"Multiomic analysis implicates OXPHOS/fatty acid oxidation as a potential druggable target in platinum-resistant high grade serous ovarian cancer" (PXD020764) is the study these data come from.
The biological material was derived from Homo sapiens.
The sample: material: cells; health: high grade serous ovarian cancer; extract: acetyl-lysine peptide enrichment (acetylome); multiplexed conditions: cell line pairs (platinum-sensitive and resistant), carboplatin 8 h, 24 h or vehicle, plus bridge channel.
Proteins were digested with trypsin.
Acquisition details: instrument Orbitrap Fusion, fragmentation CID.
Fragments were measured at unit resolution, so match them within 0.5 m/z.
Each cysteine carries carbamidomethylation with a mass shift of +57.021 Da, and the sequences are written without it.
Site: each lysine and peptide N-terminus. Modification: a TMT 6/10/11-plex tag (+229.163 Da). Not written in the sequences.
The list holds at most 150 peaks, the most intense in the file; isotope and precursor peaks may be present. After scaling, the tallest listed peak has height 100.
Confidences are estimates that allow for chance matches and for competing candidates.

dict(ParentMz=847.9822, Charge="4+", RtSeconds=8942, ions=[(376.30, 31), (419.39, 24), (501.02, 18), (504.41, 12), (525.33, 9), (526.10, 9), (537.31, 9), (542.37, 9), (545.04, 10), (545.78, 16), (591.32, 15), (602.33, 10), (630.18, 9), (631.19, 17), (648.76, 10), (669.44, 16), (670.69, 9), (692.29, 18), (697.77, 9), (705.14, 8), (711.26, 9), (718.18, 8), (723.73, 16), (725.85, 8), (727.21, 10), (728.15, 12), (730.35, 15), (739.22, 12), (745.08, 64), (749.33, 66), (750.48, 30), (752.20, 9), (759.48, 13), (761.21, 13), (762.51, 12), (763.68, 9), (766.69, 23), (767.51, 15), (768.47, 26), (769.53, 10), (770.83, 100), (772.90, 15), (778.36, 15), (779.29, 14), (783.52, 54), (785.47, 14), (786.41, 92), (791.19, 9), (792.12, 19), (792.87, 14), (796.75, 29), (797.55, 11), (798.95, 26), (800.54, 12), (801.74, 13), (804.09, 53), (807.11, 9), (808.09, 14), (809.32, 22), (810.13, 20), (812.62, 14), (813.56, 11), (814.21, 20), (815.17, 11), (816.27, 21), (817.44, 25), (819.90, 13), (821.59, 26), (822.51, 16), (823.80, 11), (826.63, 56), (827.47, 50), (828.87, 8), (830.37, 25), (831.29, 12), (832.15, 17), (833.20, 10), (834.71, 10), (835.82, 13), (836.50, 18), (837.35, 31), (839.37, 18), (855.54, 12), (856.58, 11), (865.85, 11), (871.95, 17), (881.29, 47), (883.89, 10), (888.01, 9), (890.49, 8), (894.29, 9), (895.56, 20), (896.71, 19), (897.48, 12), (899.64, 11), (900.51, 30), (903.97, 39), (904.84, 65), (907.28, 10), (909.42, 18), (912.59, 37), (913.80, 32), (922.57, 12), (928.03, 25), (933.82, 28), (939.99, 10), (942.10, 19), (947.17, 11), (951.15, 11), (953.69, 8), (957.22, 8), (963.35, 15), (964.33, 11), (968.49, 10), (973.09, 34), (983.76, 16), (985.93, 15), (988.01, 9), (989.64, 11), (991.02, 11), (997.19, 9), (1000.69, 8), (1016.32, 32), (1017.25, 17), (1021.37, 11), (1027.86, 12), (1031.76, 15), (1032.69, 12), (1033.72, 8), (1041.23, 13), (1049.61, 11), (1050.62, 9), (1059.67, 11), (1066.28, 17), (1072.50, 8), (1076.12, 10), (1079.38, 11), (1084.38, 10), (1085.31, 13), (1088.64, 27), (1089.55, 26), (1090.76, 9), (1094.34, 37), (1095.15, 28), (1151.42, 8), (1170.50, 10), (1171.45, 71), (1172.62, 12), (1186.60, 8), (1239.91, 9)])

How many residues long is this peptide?
The peptide has 27 residues.

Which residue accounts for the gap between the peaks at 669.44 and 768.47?
The residue mass of valine (V) is 99.07, which matches the gap of 99.03.

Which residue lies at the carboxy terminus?
Lysine (K).

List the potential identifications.
#1 VLVQVSYAIGVSHPLSISIFHYGTSQK | 99%

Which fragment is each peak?
mz,ion
749.33,y5+
826.63,b21+++
903.97,y14++
1094.34,y18++
912.59,y6+
1016.32,y16++
376.30,y1+
750.48,y5+ 13C
768.47,b5+
792.12,b13++
692.29,y4+
669.44,b4+
591.32,y3+
504.41,y2+
855.54,b6+ or y13++
1049.61,y7+
769.53,b5+ 13C
997.19,b17++
1050.62,y7+ 13C

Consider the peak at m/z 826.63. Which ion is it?
You are looking at b21+++ at m/z 826.63, which corresponds to the first 21 residues (VLVQVSYAIGVSHPLSISIFH), charge 3+.

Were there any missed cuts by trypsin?
No missed sites.